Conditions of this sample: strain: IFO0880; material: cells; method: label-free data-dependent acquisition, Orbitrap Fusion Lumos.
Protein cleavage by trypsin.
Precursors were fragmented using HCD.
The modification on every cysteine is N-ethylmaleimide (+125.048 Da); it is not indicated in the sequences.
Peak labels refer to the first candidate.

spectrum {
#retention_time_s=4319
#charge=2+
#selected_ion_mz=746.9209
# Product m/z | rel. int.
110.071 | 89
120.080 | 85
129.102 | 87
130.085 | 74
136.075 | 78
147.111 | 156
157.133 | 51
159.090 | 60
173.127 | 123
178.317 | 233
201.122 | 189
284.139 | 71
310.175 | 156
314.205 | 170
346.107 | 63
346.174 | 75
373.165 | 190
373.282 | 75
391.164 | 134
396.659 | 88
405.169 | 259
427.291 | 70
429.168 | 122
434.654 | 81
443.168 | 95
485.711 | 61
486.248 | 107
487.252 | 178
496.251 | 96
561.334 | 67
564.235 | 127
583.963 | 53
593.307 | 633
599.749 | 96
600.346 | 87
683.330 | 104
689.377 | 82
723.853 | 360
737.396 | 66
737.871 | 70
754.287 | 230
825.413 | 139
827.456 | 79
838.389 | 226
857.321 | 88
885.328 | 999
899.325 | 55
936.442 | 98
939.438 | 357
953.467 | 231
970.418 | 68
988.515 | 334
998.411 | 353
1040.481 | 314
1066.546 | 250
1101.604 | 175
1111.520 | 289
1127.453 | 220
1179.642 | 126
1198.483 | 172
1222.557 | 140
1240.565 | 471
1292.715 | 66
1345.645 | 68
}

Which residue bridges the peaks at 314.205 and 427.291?
A gap of 113.086 fits leucine or isoleucine (L/I), residue mass 113.084.

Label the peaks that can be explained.
129.102 is y1-18; 130.085 is y1-17; 136.075 is Imm-Y; 147.111 is y1; 173.127 is a2; 201.122 is b2; 314.205 is b3; 427.291 is b4; 683.330 is y6; 825.413 is y8; 936.442 is y9-17; 953.467 is y9; 1066.546 is y10; 1179.642 is y11; 1292.715 is y12

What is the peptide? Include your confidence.
SILLLQAASYAQSK (99%)

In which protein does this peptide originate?
Small ribosomal subunit protein mS29 (AAT19DRAFT_16410, A0A2T0A3E7, Rhodotorula toruloides), residues 163 to 176 (shared; other genes: 2).

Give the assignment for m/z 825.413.
Peak at m/z 825.413, assigned y8: the last 8 residues (AASYAQSK), charge 1+.

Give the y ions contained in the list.
y1, y6, y8, y9, y10, y11 and y12.

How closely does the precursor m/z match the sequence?
The calculated m/z is 746.9221, so the error is -1.6 ppm.